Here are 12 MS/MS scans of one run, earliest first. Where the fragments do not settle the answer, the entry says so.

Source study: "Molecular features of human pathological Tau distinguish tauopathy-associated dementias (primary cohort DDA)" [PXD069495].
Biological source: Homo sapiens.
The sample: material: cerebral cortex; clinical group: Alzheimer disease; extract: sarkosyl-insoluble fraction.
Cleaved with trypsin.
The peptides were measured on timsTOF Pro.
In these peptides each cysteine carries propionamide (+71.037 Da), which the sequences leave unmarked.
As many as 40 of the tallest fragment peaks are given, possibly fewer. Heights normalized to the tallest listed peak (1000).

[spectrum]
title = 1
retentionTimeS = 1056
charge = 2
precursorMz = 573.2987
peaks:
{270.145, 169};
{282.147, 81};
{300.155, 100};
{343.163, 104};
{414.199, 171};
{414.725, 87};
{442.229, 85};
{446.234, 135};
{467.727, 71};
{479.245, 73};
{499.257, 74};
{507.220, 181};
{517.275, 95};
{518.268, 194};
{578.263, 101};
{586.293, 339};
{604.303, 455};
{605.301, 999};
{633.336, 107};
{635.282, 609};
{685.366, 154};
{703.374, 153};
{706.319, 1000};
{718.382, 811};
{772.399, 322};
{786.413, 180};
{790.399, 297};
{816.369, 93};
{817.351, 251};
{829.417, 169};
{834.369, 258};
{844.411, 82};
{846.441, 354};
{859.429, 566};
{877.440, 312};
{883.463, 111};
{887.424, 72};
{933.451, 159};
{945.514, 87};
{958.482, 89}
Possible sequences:
* EAVQLSSQQR [99%]
Cleavages seen: 5 of 9 | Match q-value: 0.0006 | Observed mass: 1144.583 Da | Peptide ends: one end was not made by the enzyme
Matched peaks: 282.15 = b3-H2O; 300.16 = b3; 414.73 = y7-H2O++; 518.27 = y4; 605.30 = y5; 718.38 = y6; 829.42 = y7-NH3; 846.44 = y7; 945.51 = y8

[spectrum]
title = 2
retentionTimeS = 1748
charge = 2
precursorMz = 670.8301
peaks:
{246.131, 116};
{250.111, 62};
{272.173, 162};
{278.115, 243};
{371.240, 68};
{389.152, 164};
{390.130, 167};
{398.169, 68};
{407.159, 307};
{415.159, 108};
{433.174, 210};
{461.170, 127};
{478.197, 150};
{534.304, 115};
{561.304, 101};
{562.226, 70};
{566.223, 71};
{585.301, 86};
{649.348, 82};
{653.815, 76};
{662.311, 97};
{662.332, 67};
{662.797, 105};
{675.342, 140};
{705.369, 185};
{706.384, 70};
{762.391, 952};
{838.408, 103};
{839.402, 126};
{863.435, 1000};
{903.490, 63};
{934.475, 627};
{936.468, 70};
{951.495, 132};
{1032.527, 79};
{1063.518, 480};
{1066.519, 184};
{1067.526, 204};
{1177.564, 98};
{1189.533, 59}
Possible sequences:
* CVDLYNQAQSK as its M+1 isotope [99%]
Cleavages seen: 5 of 10 | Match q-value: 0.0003 | Observed mass: 1339.646 Da (M+1 peak)
Matched peaks: 246.13 = a2; 389.15 = b3; 561.30 = y5; 675.34 = y6; 838.41 = y7; 934.48 = y8-NH3; 951.50 = y8; 1066.52 = y9; 1067.53 = y9 13C

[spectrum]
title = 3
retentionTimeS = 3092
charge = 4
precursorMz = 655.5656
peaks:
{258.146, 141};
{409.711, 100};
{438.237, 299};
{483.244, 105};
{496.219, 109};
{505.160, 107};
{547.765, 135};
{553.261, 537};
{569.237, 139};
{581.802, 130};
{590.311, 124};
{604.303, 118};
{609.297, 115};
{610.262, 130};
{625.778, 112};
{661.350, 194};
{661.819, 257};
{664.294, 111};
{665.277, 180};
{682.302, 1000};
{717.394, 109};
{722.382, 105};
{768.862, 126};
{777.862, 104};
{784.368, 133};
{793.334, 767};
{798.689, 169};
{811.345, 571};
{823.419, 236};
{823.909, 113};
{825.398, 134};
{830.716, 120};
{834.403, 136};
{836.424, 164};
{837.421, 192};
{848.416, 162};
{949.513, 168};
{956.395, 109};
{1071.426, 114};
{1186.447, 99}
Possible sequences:
* LLTQHENIKNEIDN(-nh3)YEEDYQK [40%]
Observed mass: 2618.233 Da
Matched peaks: 258.15 = y2-NH3; 409.71 = b7-H2O++; 438.24 = y3; 553.26 = y4; 664.29 = y5-H2O; 665.28 = y5-NH3; 682.30 = y5; 717.39 = b12++; 722.38 = b6; 793.33 = y6-H2O; 811.35 = y6; 823.42 = b14++; 836.42 = b7; 949.51 = b8; 956.40 = y7-H2O; 1071.43 = y8; 1186.45 = y9

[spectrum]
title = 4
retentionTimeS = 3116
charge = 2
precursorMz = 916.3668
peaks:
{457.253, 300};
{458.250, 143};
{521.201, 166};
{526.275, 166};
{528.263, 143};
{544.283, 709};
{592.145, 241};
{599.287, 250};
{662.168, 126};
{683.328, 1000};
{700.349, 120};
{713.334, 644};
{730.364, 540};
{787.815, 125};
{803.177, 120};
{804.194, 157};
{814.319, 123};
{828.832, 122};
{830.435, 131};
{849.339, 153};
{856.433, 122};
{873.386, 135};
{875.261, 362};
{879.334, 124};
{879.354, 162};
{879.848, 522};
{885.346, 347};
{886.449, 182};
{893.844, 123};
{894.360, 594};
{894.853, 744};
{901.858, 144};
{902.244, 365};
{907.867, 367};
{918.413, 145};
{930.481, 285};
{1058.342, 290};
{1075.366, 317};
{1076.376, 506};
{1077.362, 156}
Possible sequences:
* NQYDNDVTVWSPQGR plus an iron(III) ion in place of three protons (+52.911 Da), site not determined [40%]
Observed mass: 1830.719 Da
Matched peaks: 457.25 = y4; 521.20 = b4; 526.28 = y5-H2O; 544.28 = y5; 713.33 = y6-NH3; 730.36 = y6; 803.18 = b6; 902.24 = b7; 907.87 = parent-NH3++; 930.48 = y8

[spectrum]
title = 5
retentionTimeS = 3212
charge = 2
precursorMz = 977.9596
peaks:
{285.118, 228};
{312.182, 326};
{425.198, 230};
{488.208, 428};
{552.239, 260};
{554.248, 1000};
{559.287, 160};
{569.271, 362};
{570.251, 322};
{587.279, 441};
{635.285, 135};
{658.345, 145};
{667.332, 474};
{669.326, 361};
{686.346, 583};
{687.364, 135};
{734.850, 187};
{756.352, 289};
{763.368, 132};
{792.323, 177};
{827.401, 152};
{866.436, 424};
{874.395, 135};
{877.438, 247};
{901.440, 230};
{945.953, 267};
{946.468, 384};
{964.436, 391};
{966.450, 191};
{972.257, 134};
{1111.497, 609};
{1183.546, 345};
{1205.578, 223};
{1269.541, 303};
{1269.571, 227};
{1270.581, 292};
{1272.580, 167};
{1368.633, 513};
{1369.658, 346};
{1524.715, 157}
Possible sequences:
* SNTQGVVSAFSTM(ox)MSVHR [50%]
* SNTQGVVSAFSTMM(ox)SVHR [35%]
Too few site-determining ions to place the modification firmly.
Observed mass: 1953.905 Da
Matched peaks for the leading candidate: 285.12 = b3-H2O; 312.18 = y2; 488.21 = b5; 569.27 = b6-H2O; 570.25 = b6-NH3; 587.28 = b6; 635.29 = y11++; 669.33 = b7-NH3; 686.35 = b7; 756.35 = b8-NH3; 827.40 = b9-NH3; 877.44 = y16++; 945.95 = parent-CH4SO++; 964.44 = y8; 1111.50 = y9; 1205.58 = y11-CH4SO; 1269.57 = y11; 1270.58 = y11 13C; 1368.63 = y12; 1524.72 = y14

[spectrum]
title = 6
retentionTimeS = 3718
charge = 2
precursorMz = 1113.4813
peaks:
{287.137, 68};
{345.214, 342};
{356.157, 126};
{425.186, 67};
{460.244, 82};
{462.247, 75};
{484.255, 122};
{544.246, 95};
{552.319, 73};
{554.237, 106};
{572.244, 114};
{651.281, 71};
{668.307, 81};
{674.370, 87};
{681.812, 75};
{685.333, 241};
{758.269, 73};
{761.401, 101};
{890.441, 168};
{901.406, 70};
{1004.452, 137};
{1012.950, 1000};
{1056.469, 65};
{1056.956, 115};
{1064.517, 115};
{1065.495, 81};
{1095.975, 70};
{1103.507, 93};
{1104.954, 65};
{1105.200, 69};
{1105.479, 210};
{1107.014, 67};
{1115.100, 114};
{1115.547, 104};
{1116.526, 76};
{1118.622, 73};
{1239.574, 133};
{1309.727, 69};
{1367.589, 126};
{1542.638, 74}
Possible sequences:
* NSPGS(-h2o)FICECSSESTLDPTK [90%]
Cleavages seen: 13 of 19 | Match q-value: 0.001 | Observed mass: 2224.948 Da
Matched peaks: 345.21 = y3; 356.16 = b4; 425.19 = b5; 460.24 = y4; 484.26 = internal PGS(-h2o)FI; 554.24 = b6-H2O; 572.24 = b6; 668.31 = b7-NH3; 674.37 = y6; 685.33 = b7; 761.40 = y7; 890.44 = y8; 901.41 = y15++; 1004.45 = y18-NH3++; 1012.95 = y18++; 1056.47 = y19++; 1064.52 = y10; 1104.95 = parent-NH3++; 1367.59 = y12

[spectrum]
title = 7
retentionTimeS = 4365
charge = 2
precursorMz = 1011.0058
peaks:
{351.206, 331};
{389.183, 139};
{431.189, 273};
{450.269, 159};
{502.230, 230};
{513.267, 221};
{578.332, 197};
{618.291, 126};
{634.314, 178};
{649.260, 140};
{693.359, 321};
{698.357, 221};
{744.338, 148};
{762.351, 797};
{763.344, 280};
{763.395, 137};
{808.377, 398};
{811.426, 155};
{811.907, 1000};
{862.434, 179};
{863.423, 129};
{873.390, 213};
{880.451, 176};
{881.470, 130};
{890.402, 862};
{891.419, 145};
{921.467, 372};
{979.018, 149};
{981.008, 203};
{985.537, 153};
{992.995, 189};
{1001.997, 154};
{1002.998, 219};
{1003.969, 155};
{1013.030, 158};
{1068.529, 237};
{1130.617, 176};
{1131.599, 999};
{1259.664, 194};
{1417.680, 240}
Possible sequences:
* AGGSASAM(ox)LQPLLDN(deam)QVGFK [95%]
Cleavages seen: 11 of 19 | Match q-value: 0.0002 | Observed mass: 2019.997 Da
Matched peaks: 351.21 = y3; 389.18 = internal M(ox)LQ; 431.19 = b6; 450.27 = y4; 502.23 = b7; 578.33 = y5; 649.26 = b8; 693.36 = y6; 744.34 = b9-H2O; 762.35 = b9; 808.38 = y7; 873.39 = b10-NH3; 890.40 = b10; 921.47 = y8; 1002.00 = parent-H2O++; 1131.60 = y10; 1259.66 = y11

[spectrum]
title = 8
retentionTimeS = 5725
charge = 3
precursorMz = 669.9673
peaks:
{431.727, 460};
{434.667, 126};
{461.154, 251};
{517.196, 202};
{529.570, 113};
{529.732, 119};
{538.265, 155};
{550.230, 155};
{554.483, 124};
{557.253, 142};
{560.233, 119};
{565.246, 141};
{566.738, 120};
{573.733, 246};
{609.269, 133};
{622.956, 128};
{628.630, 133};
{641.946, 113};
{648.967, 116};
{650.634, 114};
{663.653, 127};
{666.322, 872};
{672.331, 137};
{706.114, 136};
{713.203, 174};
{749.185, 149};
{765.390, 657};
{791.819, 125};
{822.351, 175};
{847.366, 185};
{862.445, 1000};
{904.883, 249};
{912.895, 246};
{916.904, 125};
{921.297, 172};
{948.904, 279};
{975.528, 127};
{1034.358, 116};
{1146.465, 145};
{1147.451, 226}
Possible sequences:
* LAMQEFM(ox)ILPVGAESFR with an iron(III) ion in place of three protons (+52.911 Da) (unlocalised) [25%]
* LAM(ox)QEFMILPVGAESFR with an iron(III) ion in place of three protons (+52.911 Da); the site is not settled [15%]
Too few site-determining ions to place the modification firmly.
Observed mass: 2006.880 Da
Matched peaks for the leading candidate: 431.73 = y8++; 538.27 = y4; 666.32 = y6; 765.39 = y7; 862.45 = y8; 975.53 = y9; 1146.47 = b9

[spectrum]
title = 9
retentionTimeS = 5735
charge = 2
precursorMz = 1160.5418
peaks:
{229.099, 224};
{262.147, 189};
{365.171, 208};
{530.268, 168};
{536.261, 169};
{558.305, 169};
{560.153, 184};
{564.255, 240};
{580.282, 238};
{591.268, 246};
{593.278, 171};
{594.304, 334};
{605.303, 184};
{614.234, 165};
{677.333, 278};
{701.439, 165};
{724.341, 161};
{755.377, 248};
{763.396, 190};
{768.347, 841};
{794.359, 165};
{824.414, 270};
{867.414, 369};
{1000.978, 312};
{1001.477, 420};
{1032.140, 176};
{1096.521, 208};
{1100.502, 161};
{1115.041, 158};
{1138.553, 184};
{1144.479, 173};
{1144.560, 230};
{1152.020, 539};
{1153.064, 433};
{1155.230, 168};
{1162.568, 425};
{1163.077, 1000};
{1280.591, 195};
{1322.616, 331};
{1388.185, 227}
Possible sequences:
* STMPFLFCNINNVCNFASR [99%]
Cleavages seen: 9 of 18 | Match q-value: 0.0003 | Observed mass: 2319.069 Da | Peptide ends: one end was not made by the enzyme
Matched peaks: 262.15 = y2; 564.26 = b5; 594.30 = y5; 677.33 = b6; 768.35 = y6; 824.41 = b7; 867.41 = y7; 1000.98 = y16++; 1001.48 = y16++ 13C; 1152.02 = parent-NH3++; 1322.62 = y11

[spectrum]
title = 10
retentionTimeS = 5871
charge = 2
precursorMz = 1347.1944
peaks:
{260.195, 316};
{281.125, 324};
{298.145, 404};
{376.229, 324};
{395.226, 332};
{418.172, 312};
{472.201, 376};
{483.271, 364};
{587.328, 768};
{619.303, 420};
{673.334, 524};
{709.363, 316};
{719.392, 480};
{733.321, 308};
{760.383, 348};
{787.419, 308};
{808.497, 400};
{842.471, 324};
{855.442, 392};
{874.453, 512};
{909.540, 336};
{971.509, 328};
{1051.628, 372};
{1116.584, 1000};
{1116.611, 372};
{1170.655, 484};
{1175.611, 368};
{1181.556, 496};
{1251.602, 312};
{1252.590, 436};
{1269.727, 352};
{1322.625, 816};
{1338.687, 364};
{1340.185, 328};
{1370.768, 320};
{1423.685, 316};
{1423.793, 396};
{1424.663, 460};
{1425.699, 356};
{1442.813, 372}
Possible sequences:
* FISNPNSIILAVTAAN(deam)TDMATSEALK [60%]
* FISNPNSIILAVTAANTDMATSEALK as its M+1 isotope [10%]
Either deamidation, or the instrument picked a heavier isotope.
Observed mass: 2692.374 Da
Matched peaks for the leading candidate: 260.20 = y2; 673.33 = b6; 719.39 = y7; 855.44 = b8-H2O; 1116.58 = y22++; 1170.66 = b11; 1181.56 = y11; 1252.59 = y12; 1269.73 = b12; 1338.69 = parent-NH3++; 1370.77 = b13; 1423.79 = b14-H2O; 1424.66 = y14

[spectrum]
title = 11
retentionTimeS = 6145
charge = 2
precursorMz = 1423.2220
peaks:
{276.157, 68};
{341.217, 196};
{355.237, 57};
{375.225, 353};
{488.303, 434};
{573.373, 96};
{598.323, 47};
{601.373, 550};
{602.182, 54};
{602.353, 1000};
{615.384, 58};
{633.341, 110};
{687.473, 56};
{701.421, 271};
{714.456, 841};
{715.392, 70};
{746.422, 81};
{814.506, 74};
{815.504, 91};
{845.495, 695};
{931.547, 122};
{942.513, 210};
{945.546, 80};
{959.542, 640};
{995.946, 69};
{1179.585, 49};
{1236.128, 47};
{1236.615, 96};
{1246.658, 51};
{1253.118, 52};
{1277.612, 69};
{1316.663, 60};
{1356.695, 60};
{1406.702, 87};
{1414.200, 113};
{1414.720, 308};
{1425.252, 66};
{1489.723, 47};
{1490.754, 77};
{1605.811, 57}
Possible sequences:
* LVQFLLMNPANDGGQ(deam)WDMLVNIVEK [50%]
* LVQFLLMNPAN(deam)DGGQWDMLVNIVEK [25%]
* LVQFLLMNPANDGGQWDMLVNIVEK as its M+1 isotope [15%]
Observed mass: 2844.429 Da
Matched peaks for the leading candidate: 276.16 = y2; 341.22 = b3; 375.23 = y3; 601.37 = b5; 602.35 = y5; 701.42 = y6; 714.46 = b6; 814.51 = y7; 845.50 = b7; 931.55 = a8; 942.51 = b8-NH3; 945.55 = y8; 959.54 = b8; 1179.59 = y21++; 1246.66 = y10; 1253.12 = y22++; 1356.70 = b12

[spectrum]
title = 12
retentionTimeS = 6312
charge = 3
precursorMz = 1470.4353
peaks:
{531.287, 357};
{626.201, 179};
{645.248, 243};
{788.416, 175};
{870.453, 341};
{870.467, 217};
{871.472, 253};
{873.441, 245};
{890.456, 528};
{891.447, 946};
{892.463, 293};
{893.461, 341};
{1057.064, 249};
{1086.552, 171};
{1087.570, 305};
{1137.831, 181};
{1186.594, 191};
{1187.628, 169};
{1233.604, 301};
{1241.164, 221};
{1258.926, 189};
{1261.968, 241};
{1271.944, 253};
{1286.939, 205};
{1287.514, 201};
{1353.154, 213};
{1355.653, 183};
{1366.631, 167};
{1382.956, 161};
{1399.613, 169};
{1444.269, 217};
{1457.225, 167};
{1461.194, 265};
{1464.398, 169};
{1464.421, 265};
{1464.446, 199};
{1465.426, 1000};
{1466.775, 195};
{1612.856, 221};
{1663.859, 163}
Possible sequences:
* LAELNSYVPVTAYTGPLVEDFLSGFQVVVLTN(deam)TPLEDQLR [20%]
* LAELNSYVPVTAYTGPLVEDFLSGFQ(deam)VVVLTNTPLEDQLR [10%]
* LAELNSYVPVTAYTGPLVEDFLSGFQVVVLTNTPLEDQLR as its M+1 isotope [5%]
* LAELN(deam)SYVPVTAYTGPLVEDFLSGFQVVVLTNTPLEDQLR [5%]
Observed mass: 4408.284 Da
Matched peaks for the leading candidate: 531.29 = y4; 870.47 = y7; 873.44 = b8-NH3; 890.46 = b8; 1057.06 = y19-NH3++; 1086.55 = y9; 1187.63 = b11; 1444.27 = y26++; 1464.42 = parent-H2O+++